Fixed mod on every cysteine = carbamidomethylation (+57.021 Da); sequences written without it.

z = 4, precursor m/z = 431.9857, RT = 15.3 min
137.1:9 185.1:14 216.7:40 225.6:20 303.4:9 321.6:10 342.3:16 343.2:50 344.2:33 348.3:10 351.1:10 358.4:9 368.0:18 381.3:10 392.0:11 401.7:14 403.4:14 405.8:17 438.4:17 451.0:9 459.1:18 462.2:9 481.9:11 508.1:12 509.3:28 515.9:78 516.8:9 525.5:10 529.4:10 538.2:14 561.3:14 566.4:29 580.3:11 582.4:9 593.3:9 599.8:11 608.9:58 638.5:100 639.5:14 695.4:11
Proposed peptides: {"R[+10.0083]PSSAGELDK[+8.0142]TDEK[+8.0142]R[+10.0083]": 0.99}
Mods: a heavy SILAC label on R1, a heavy SILAC label on K10, a heavy SILAC label on K14 and a heavy SILAC label on R15 | Monoisotopic mass: 1723.8939 Da | Intensity explained: 48% | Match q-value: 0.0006 | Protein: Death-inducer obliterator 1 (Dido1, Q8C9B9) | Position in protein: 1196-1210 | Neutral mass: 1723.914 Da | Order not shown by the fragments: R1-S3, L8-D9, K10-D12, E13-K14
Fragment ions:
137.1 9 ?
185.1 14 y1
216.7 40 ?
225.6 20 ?
303.4 9 y2-H2O
321.6 10 ?
342.3 16 ?
343.2 50 ?
344.2 33 ?
348.3 10 b7^2
351.1 10 b3
358.4 9 ?
368.0 18 ?
381.3 10 ?
392.0 11 ?
401.7 14 ?
403.4 14 ?
405.8 17 ?
438.4 17 b4
451.0 9 ?
459.1 18 ?
462.2 9 b9^2
481.9 11 ?
508.1 12 ?
509.3 28 b5
515.9 78 y8^2
516.8 9 ?
525.5 10 ?
529.4 10 ?
538.2 14 ?
561.3 14 ?
566.4 29 b6
580.3 11 y9^2
582.4 9 ?
593.3 9 ?
599.8 11 ?
608.9 58 y10^2
638.5 100 b12^2
639.5 14 ?
695.4 11 b7

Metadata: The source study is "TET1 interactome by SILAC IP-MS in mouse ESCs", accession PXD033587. Organism of origin: Mus musculus. Proteins were digested with trypsin. Fragment spectra were generated by CID and measured on LTQ Orbitrap Velos. Low-resolution MS/MS; allow 0.5 m/z on fragment masses.